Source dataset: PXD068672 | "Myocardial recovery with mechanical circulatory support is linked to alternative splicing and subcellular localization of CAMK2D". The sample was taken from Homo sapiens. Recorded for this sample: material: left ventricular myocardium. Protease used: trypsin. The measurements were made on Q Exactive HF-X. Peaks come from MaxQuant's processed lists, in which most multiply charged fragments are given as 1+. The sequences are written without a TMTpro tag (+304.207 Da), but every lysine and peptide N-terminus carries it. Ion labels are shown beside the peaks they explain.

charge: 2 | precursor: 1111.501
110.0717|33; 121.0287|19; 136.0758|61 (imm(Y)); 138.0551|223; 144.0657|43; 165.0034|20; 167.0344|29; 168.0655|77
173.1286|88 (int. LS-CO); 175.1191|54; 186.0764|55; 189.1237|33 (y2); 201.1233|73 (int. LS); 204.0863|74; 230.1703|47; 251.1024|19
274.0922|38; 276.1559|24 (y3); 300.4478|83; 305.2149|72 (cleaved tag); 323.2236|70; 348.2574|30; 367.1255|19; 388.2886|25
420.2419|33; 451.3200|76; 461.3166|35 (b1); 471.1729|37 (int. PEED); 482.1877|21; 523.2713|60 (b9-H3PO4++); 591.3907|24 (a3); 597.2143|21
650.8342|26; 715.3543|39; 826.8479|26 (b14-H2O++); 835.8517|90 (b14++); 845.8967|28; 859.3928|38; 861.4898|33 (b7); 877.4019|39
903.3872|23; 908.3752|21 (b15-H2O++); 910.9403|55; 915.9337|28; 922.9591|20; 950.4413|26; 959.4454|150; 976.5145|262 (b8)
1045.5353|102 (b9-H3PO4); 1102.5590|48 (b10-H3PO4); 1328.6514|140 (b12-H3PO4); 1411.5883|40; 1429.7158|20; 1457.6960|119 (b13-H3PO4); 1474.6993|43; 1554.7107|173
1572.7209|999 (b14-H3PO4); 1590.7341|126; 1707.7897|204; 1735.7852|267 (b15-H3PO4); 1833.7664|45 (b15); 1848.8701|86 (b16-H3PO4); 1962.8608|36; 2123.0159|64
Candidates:
1. RGTGAGGDS[+79.9663]GPEEDYLSLG 85%
Modified residues: phosphorylation on S9; Molecular formula: C83[13C]7H142N23[15N]2O38P; Matched intensity: 55%; Protein's organism: Homo sapiens; Precursor neutral mass: 2220.987 Da; Peptide ends: one end was not made by the enzyme; Residues the ladder does not order: G2-G7, S9-D14, L18-G19